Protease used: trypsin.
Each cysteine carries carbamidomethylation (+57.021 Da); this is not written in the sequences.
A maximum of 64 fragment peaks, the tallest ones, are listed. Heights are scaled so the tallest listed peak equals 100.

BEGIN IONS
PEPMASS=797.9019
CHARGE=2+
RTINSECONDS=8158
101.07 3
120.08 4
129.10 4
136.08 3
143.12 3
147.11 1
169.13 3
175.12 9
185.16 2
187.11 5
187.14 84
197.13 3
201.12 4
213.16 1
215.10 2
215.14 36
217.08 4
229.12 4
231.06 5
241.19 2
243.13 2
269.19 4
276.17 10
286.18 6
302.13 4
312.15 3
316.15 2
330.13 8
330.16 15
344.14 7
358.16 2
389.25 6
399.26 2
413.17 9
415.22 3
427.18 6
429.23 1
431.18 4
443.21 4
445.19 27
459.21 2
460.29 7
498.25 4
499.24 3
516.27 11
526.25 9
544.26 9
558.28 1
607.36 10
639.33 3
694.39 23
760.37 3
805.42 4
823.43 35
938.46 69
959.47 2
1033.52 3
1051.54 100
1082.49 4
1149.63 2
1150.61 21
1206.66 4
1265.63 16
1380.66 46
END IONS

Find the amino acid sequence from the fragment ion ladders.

The neutral mass of the precursor (m/z 797.9019, 2+) is 1593.789 Da.

Start at 19.018 (water plus a proton) and follow the y series from the C-terminus:
y1 175.12: +156.10 = R
y2 276.17: +101.05 = T
y3 389.25: +113.08 = L/I
y4 460.29: +71.04 = A
y5 607.36: +147.07 = F
y6 694.39: +87.03 = S
y7 823.43: +129.04 = E
y8 938.46: +115.03 = a gap consistent with D
y9 1051.54: +113.08 = L/I
y10 1150.61: +99.07 = V
y11 1265.63: +115.02 = D
y12 1380.66: +115.03 = D
Spacing between the final y ion and MH+: 214.14 = a gap that could be L/I + T

b series, read from the N-terminus, beginning at a proton (1.007):
b2 215.14: +214.13 = a gap that could be L/I + T
b3 330.16: +115.02 = D
b4 445.19: +115.03 = D
b5 544.26: +99.07 = V

Result: (214.13 Da)DDVL(115.03 Da)ESFALTR, incomplete where a mass is shown. L is written for L/I.

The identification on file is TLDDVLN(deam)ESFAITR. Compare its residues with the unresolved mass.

TL accounts for the 214.13 gap (calc. 214.132).
N(deam) accounts for the 115.03 gap (calc. 115.027).
The whole peptide comes to 1593.789 Da, against 1593.789 measured.

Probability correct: 99%
Marked peaks: immonium F at 120.08, y1 at 175.12, internal-VL-CO at 185.16, internal-DV-CO at 187.11, a2 at 187.14, b2-H2O at 197.13, internal-LD-CO at 201.12, internal-VL at 213.16, internal-DV at 215.10, b2 at 215.14, internal-ES at 217.08, internal-LD at 229.12, internal-DD at 231.06, y2 at 276.17, internal-AIT at 286.18, b3-H2O at 312.15, internal-DDV at 330.13, b3 at 330.16, internal-LDD at 344.14, internal-LN(deam)E at 358.16, y3 at 389.25, b4-H2O at 427.18, internal-LDDV at 443.21, b4 at 445.19, y4 at 460.29, a5 at 516.27, b5-H2O at 526.25, b5 at 544.26, y5 at 607.36, b6-H2O at 639.33, y6 at 694.39, y7-H2O at 805.42, y7 at 823.43, y8 at 938.46, y9-H2O at 1033.52, y9 at 1051.54, y10 at 1150.61, y11 at 1265.63, y12 at 1380.66